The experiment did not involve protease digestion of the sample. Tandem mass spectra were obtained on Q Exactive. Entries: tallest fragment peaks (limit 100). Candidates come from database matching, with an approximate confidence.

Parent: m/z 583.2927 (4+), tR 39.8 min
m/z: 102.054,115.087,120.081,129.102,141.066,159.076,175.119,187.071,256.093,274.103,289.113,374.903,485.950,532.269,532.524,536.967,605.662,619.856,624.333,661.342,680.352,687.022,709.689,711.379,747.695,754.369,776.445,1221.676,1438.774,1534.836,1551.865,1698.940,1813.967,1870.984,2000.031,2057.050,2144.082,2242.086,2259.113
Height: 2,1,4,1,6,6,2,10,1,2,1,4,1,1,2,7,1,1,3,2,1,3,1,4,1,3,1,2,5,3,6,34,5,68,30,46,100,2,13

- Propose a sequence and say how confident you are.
    ADSGEGDFLAEGGGVRGPRVVER 99%

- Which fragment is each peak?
  102.054: E immonium | 120.081: F immonium | 159.076: a2 | 175.119: y1 | 187.071: b2 | 256.093: b3-H2O | 274.103: b3 | 619.856: y12(2+) | 624.333: y18(3+) | 711.379: y14-NH3(2+) | 776.445: y15(2+) | 1221.676: y12-NH3 | 1534.836: y15-NH3 | 1551.865: y15 | 1698.940: y16 | 1813.967: y17 | 1870.984: y18 | 2000.031: y19 | 2057.050: y20 | 2144.082: y21 | 2242.086: y22-NH3 | 2259.113: y22

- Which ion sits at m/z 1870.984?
  m/z: 1870.984 | Ion: y18 | Description: the last 18 residues (GDFLAEGGGVRGPRVVER), charge 1+

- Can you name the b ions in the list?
  b2 and b3.

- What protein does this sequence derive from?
  Fibrinogen alpha chain (FGA, P02671), residues 20 to 42.

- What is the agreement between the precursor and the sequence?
  Error +0.3 ppm vs. calculated m/z 583.2925.